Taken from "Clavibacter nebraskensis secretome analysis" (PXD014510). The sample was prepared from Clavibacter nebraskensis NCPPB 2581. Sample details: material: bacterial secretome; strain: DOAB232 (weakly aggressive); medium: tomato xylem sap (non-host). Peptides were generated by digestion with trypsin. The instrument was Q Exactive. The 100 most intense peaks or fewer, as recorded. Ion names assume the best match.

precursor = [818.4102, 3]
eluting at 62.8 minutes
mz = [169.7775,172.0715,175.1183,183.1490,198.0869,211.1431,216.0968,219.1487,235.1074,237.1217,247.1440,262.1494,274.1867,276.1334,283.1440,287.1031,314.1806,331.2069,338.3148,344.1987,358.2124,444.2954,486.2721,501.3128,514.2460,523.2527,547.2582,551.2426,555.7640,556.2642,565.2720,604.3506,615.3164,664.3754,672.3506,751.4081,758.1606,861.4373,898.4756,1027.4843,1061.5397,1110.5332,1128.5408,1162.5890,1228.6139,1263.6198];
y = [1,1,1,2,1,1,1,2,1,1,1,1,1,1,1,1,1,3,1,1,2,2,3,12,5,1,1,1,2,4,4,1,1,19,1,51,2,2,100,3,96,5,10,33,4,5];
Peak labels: 175.1183: y1; 183.1490: int. PI-CO; 198.0869: int. TN-H2O; 211.1431: int. PI; 216.0968: int. TN; 219.1487: a2; 235.1074: int. FS; 247.1440: b2; 274.1867: y2; 276.1334: int. FQ; 314.1806: y3-NH3; 331.2069: y3; 344.1987: b3; 358.2124: int. FPI; 444.2954: y4; 486.2721: int. PIFQ; 501.3128: y5; 604.3506: b5; 615.3164: int. PIFQE; 664.3754: y6; 751.4081: y7; 861.4373: b7; 898.4756: y8; 1061.5397: y9; 1162.5890: y10; 1263.6198: y11
Candidates:
1. VFPIFQEGGTNTTYFSYGLGVR (99%)
PTMs: none; Formula: C115H165N27O33; Share of listed intensity explained: 88%; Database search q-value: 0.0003; Protein: Conserved secreted protein (CMN_00309, A0AAI8ZFZ3); Residues: 256-277; Taxon: Clavibacter nebraskensis; Observed mass: 2452.209 Da; Order taken from the database: V1-F2, I4-F5, Q6-E7, G8-N11